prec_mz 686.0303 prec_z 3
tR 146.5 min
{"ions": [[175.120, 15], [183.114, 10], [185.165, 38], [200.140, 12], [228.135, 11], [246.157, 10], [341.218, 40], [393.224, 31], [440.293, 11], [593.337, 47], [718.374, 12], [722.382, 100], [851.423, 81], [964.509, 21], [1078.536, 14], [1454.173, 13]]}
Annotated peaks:
  722.382 y6
  851.423 y7
  593.337 y5
  341.218 b3
  185.165 a2
  393.224 y3
  964.509 y8
  175.120 y1
  1078.536 y9
  200.140 int. VQ-28
  718.374 b6
  228.135 int. VQ
  440.293 b4
  246.157 y2
Ranking: {"IVQVYDIFNLEESLFAR": 0.99}
Chemical formula: C96H146N22O28
Theoretical neutral mass: 2055.0677 Da
Precursor error: +0.7 ppm
Bonds covered: 11 of 16
Order not shown by the fragments: I1-Q3, Y5-D6, I7-F8, S13-L14

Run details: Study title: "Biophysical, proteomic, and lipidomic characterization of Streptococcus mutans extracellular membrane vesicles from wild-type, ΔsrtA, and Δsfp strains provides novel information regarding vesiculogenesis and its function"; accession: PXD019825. The origin of the sample is Streptococcus mutans serotype C. The sample: material: cytoplasmic membrane; medium: Terleckyj defined medium; genotype: sfp deletion. Enzyme: trypsin. Data acquired on Q Exactive HF.